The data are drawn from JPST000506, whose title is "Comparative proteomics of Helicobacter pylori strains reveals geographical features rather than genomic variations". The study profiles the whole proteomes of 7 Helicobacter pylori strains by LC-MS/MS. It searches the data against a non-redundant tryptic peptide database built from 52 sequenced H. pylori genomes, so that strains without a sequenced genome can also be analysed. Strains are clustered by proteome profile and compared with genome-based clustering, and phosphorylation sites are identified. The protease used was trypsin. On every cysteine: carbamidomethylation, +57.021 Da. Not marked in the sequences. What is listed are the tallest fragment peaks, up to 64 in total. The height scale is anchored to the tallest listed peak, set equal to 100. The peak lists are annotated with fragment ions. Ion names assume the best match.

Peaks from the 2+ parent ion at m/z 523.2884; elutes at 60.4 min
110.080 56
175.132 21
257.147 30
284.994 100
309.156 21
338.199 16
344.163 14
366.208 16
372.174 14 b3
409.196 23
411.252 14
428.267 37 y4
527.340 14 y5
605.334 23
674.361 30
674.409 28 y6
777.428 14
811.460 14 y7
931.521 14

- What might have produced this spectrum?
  {"YAHFVPVGR": "99%"}

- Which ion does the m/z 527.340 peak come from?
  You are looking at y5 at m/z 527.340, which corresponds to the last 5 residues (VPVGR), charge 1+.

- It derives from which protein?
  Pseudouridine synthase (EGM89_04405, A0AB74KLW0, Helicobacter pylori), residues 98 to 106 (not unique: other genes encoding it, 3).

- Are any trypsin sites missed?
  None present.